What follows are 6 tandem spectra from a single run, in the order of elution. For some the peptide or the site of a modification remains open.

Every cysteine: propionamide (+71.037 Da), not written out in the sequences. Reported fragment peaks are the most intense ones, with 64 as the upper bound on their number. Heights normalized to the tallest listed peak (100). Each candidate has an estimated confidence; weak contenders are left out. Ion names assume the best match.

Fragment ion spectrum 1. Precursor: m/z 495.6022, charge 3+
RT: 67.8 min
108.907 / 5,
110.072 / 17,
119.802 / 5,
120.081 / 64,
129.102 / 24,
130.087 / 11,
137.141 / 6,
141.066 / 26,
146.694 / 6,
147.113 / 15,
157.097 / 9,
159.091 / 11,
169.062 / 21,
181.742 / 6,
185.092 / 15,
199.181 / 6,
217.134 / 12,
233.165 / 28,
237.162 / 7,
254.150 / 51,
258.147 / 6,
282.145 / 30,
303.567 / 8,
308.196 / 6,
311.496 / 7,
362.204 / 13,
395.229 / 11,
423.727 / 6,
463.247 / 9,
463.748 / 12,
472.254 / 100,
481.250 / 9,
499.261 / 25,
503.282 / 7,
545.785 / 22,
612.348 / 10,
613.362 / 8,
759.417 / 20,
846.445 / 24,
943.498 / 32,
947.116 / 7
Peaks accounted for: 110.072 [imm H], 120.081 [imm F], 129.102 [y1-H2O+], 130.087 [y1-NH3+], 141.066 [a2+], 147.113 [y1+], 157.097 [PS-CO internal], 169.062 [b2+], 185.092 [PS internal], 254.150 [a3+], 258.147 [y2-NH3+], 282.145 [b3+], 362.204 [y3+], 395.229 [b4+], 423.727 [y7++], 463.247 [y8-H2O++], 472.254 [y8++], 481.250 [y4-H2O+], 499.261 [y4+], 545.785 [y9++], 612.348 [y5+], 759.417 [y6+], 846.445 [y7+], 943.498 [y8+]
Putative peptide: D[Dehydrated]ALLFPSFIHSQK
Certainty: 0.90

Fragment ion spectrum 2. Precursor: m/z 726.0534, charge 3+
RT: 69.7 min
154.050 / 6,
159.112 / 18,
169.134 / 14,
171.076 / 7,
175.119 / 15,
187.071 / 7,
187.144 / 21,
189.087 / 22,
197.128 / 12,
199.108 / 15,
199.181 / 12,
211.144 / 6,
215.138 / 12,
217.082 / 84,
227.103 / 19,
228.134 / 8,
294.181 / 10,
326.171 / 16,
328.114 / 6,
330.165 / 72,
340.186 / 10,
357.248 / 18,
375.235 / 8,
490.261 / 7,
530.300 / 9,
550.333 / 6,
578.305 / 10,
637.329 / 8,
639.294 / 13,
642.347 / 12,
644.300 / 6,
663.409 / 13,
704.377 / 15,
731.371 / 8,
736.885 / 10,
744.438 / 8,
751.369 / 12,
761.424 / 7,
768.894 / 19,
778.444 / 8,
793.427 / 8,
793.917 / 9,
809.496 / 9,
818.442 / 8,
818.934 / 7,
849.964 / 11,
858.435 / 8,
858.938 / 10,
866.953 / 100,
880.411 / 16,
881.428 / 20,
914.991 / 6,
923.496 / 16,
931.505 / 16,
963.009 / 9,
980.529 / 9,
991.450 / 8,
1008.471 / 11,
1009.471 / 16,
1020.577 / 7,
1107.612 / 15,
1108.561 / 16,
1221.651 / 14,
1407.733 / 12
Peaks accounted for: 169.134 [PV-CO internal], 175.119 [y1+], 189.087 [a2+], 197.128 [PV internal], 211.144 [LP internal], 217.082 [b2+], 326.171 [PVE internal], 330.165 [b3+], 550.333 [y4+], 704.377 [y11++], 761.424 [y6-NH3+], 768.894 [y12++], 778.444 [y6+], 858.435 [y14-NH3++], 858.938 [y14-NH3++ M+1], 866.953 [y14++], 914.991 [y15-NH3++], 923.496 [y15++], 1020.577 [y8+], 1107.612 [y9+], 1221.651 [y10+], 1407.733 [y11+]
Putative peptide: SELLPVEWNSNKDLYVLR picked at isotope +1
Certainty: 0.99

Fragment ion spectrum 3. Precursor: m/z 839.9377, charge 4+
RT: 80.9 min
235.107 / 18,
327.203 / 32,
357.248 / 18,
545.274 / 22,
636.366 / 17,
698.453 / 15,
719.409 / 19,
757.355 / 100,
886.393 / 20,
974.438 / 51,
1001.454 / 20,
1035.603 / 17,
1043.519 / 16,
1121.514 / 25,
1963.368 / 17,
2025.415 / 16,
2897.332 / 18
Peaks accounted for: 327.203 [b3+], 545.274 [y5+], 636.366 [b6-NH3+], 757.355 [y7+], 886.393 [y8+]
Putative peptide: VINVNLIGTFNVIRLVAGEM[Oxidation]GQNEPDQGGQR picked at isotope +2
Certainty: 0.55
Alternatives: another sequence or form (0.45)

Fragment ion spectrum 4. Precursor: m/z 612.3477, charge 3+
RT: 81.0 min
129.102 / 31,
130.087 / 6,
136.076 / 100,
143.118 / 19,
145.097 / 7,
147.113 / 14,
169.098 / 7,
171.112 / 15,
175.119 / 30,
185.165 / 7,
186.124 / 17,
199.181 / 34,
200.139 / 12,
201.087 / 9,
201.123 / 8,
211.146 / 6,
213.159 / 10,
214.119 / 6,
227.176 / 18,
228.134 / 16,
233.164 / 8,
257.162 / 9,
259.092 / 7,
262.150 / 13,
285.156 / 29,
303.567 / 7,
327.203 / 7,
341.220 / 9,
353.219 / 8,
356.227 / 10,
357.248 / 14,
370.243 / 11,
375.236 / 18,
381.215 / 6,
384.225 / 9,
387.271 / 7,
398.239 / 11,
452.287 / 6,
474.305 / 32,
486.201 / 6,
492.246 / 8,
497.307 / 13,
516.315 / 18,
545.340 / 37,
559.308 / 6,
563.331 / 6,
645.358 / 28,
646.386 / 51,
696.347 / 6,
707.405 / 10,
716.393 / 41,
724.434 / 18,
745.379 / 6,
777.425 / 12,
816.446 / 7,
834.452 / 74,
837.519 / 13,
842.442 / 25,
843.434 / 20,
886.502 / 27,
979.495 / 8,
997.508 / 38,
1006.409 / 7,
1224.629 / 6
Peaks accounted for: 136.076 [imm Y], 143.118 [a2+], 171.112 [b2+], 175.119 [y1+], 185.165 [VL-CO internal], 186.124 [NV-CO internal], 199.181 [LI-CO internal], 200.139 [IN-CO internal], 201.123 [LS internal], 213.159 [VL internal], 214.119 [NV internal], 227.176 [LI internal], 228.134 [IN internal], 257.162 [a3+], 262.150 [y2+], 285.156 [b3+], 327.203 [NVL internal], 341.220 [LIN internal], 356.227 [a4+], 375.236 [y3+], 384.225 [b4+], 398.239 [ANVL internal], 474.305 [y4+], 497.307 [b5+], 545.340 [y5+], 646.386 [y6+], 707.405 [b7-NH3+], 724.434 [b7+], 777.425 [y7+], 816.446 [y8-H2O+], 834.452 [y8+], 837.519 [b8+], 979.495 [y9-H2O+], 997.508 [y9+], 1224.629 [y11+]
Putative peptide: VANVLINLYGMTAVLSR picked at isotope +1
Certainty: 0.99

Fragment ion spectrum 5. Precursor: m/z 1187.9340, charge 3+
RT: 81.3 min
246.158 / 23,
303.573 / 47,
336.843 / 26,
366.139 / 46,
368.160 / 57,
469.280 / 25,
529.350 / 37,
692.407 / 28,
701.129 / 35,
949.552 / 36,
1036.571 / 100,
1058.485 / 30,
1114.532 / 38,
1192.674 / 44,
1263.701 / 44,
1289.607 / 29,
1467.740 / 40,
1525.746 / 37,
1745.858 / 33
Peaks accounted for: 246.158 [y2+], 529.350 [y5+], 692.407 [y6+], 949.552 [y9+], 1036.571 [y10+], 1192.674 [y12+], 1263.701 [y13+]
Putative peptide: EIISEM[Oxidation]GELGMLGPTIQGYSCAGVSSVAYGLLAR picked at isotope +2
Certainty: 0.40
Alternatives: EIISEMGELGM[Oxidation]LGPTIQGYSCAGVSSVAYGLLAR picked at isotope +2 (0.20); another sequence or form (0.40)
The peaks do not settle the modification site.

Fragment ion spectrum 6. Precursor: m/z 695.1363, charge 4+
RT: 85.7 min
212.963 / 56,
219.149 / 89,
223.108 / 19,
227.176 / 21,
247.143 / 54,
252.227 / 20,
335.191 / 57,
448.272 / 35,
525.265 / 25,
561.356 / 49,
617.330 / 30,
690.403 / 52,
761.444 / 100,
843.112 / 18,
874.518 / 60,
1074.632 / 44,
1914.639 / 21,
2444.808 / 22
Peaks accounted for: 219.149 [a2+], 227.176 [LI internal], 247.143 [b2+], 335.191 [y3+], 448.272 [y4+], 561.356 [y5+], 690.403 [y6+], 761.444 [y7+], 874.518 [y8+], 1074.632 [y10+]
Putative peptide: FVVDGDTTLIEDGKLVSIIAELLSTK picked at isotope +1
Certainty: 0.90

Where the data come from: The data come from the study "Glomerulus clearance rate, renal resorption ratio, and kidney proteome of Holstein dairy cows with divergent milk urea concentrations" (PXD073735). Sample organism: Bos taurus. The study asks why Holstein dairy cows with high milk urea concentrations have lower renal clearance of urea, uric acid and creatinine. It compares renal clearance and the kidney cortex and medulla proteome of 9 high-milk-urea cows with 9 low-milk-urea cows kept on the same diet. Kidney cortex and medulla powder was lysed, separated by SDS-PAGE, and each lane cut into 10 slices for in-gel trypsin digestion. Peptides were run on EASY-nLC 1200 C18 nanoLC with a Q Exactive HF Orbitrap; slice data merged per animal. Protease used: trypsin. Mass spectrometer: Q Exactive HF.